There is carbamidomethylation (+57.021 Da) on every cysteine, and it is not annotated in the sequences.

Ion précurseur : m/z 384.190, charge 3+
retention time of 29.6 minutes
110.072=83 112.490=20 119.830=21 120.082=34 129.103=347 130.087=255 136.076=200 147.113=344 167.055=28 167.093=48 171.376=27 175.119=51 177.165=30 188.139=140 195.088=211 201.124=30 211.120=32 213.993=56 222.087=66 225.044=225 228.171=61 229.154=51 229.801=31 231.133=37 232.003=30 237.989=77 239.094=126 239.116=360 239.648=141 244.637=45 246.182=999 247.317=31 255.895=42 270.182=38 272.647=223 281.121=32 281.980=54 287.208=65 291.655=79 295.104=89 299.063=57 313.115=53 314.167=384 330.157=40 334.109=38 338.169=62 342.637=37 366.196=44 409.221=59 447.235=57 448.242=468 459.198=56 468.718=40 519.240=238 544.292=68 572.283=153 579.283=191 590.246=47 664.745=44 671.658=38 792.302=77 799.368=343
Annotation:
m/z 110.07: imm H
m/z 129.10: y1-H2O
m/z 130.09: y1-NH3
m/z 136.08: imm Y
m/z 147.11: y1
m/z 167.09: internal HG-CO
m/z 195.09: internal HG
m/z 211.12: internal TH-CO
m/z 228.17: y2-H2O
m/z 229.15: y2-NH3
m/z 239.12: internal TH
m/z 246.18: y2
m/z 334.11: internal MSD
m/z 409.22: b4
m/z 448.24: y4
m/z 459.20: internal THGY
m/z 468.72: y8 2+
m/z 519.24: y9 2+
m/z 544.29: a5
m/z 572.28: b5
m/z 579.28: y5
m/z 799.37: y7
Peptide matches:
1. LTHGYMSDVK - 99%
Molecular formula: C50H79N13O16S
Intensity explained: 62%
Organism: Homo sapiens
Neutral mass: 1149.548 Da
Order not shown by the fragments: S7-D8

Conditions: This sample is of Homo sapiens origin. MS2 fragmentation method: HCD.